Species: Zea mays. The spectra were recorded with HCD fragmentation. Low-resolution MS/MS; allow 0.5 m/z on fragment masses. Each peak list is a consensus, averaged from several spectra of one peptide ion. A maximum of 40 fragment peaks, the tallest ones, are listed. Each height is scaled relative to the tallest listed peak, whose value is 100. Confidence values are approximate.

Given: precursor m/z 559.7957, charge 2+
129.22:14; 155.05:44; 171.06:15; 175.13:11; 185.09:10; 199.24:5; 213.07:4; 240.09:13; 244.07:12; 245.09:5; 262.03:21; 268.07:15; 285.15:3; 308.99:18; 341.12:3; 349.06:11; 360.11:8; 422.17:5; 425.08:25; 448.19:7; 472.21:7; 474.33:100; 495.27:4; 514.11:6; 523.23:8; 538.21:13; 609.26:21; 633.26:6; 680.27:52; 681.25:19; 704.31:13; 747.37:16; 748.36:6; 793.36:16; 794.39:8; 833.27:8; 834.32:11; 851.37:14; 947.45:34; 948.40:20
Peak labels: 262.03 -> y2 +DK | 425.08 -> y3 +Y | 538.21 -> y4 +L | 609.26 -> y5 +A | 680.27 -> y6 +A | 341.12 -> y6^2 | 793.36 -> y7 +I | 947.45 -> y9 +PG | 474.33 -> y9^2 | 244.07 -> y2-H2O | 833.27 -> y8-NH3 | 155.05 -> b2-NH3 | 308.99 -> b4-NH3 | 422.17 -> b5-NH3 | 681.25 -> y6 iso1 | 794.39 -> y7 iso1 | 948.40 -> y9 iso1
ID: GNPGIAALYDK
Reliability: near certain
Lower-ranked matches: nothing close
PTMs: none | Taxon: Zea mays | Order not shown by the fragments: G1-N2, P3-G4, D10-K11